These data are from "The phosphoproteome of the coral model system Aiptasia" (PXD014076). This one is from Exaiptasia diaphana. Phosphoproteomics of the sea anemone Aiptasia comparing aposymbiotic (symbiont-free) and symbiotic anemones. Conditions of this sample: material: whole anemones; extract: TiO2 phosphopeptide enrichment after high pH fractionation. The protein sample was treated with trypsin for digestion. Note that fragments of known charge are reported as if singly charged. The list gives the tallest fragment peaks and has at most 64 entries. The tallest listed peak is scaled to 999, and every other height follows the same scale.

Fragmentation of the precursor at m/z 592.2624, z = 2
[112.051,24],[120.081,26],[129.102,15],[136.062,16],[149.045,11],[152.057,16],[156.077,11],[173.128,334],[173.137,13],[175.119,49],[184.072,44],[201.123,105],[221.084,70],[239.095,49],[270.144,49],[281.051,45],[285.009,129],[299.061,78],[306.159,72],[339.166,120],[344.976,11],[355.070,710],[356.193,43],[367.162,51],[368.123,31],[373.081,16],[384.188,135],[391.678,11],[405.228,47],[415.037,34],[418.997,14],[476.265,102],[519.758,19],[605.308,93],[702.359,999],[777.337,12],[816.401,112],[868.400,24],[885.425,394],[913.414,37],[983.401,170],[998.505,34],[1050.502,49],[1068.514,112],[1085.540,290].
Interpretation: SIS[Phospho]NPEAVMR
ID confidence: 99%
Modifications: phosphorylation on S3
Theoretical neutral mass: 1182.5104 Da
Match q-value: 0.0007
Taxon: Exaiptasia diaphana
Neutral mass: 1182.510 Da
Fragment annotation: y(6)+ = 702.359, y(8)-H3PO4+ = 885.425, a(2)+ = 173.128, y(8)+ = 983.401, b(4)-H3PO4+ = 384.188, y(7)+ = 816.401, b(2)+ = 201.123, y(4)+ = 476.265, y(5)+ = 605.308, y(2)+ = 306.159, y(1)+ = 175.119, b(3)-H3PO4+ = 270.144, y(3)+ = 405.228, y(9)-H3PO4+ = 998.505, b(3)+ = 368.123